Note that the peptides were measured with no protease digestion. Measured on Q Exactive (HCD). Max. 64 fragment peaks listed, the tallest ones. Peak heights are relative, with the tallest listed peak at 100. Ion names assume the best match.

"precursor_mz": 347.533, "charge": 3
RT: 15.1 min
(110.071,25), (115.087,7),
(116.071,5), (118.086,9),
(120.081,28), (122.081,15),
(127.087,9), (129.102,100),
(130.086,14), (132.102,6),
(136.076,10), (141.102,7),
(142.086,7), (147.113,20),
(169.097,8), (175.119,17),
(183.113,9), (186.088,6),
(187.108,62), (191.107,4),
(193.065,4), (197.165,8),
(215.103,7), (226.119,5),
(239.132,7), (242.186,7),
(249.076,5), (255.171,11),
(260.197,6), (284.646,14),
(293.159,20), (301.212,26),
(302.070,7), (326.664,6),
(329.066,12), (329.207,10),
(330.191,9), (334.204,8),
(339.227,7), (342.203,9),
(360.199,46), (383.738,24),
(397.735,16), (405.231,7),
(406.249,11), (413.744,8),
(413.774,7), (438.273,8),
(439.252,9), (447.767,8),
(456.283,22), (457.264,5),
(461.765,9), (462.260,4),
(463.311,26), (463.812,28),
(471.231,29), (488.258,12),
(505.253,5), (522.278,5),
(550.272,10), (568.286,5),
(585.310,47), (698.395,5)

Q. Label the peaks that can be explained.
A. 175.119: y1 | 187.108: a2 | 215.103: b2 | 284.646: y5-NH3^2 | 293.159: y5^2 | 360.199: y3 | 405.231: y7-NH3^2 | 413.744: y7^2 | 438.273: b4-H2O | 439.252: b4-NH3 | 456.283: b4 | 471.231: y4-NH3 | 488.258: y4 | 568.286: y5-NH3 | 585.310: y5 | 698.395: y6

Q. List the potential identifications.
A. DVKLPQGQR (almost certain)

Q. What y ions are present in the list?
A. y1, y3, y4, y5, y6 and y7.

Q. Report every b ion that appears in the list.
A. b2 and b4.

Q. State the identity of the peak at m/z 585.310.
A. The m/z 585.310 peak is y5, meaning the last 5 residues (PQGQR), charge 1+.